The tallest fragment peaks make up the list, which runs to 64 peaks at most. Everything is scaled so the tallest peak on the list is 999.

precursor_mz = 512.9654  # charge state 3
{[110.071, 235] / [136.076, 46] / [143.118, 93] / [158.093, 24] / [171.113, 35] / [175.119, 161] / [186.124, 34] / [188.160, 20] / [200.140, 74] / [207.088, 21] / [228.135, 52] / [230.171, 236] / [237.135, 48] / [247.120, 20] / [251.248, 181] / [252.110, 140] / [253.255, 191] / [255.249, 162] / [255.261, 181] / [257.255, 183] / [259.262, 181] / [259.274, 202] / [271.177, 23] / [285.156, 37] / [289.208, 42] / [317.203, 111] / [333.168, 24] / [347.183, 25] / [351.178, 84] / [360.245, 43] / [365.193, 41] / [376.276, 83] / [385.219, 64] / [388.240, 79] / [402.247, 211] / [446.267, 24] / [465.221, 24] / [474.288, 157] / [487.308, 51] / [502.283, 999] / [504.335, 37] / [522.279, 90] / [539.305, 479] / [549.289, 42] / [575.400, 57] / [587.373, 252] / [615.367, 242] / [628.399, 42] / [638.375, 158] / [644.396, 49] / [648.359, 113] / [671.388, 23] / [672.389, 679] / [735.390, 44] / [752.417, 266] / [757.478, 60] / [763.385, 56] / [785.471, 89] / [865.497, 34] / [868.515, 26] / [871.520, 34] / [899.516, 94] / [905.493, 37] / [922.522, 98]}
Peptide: [+229.1629]-SAGGIGLNVHNIR, 0.99
PTMs: a TMT 6/10/11-plex tag on the N-terminus | Chemical formula: C63[13C]4H114N21[15N]O19 | Precursor error: +0.6 ppm | Bonds covered: 10 of 12 | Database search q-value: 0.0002
Fragment assignments:
110.07 → immonium H
143.12 → int(GI-CO)
158.09 → y1-NH3
171.11 → int(GI)
175.12 → y1
200.14 → int(LN-CO)
228.14 → int(LN)
230.17 → whole tag
237.14 → int(VH)
252.11 → int(HN)
271.18 → y2-NH3
285.16 → int(GLN)
289.21 → a1
317.20 → b1
351.18 → int(NVH)
360.25 → a2
365.19 → int(HNI)
385.22 → y3-NH3
388.24 → b2
402.25 → y3
465.22 → int(NVHN)
474.29 → a4
502.28 → b4
522.28 → y4-NH3
539.31 → y4
587.37 → a5
615.37 → b5
638.38 → y5
644.40 → a6
672.39 → b6
735.39 → y6-NH3
752.42 → y6
757.48 → a7
785.47 → b7
865.50 → y7
871.52 → a8
899.52 → b8
905.49 → y8-NH3
922.52 → y8

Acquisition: The sample material stems from Mytilus galloprovincialis. Sample conditions: material: oocytes; multiplexed conditions: seawater control, DMSO 1.5 M, ethylene glycol 1.5 M, each cryoprotectant with flash freezing or monitored slow freezing; fraction: 6. Proteolysis: trypsin. Recorded on LTQ Orbitrap Elite.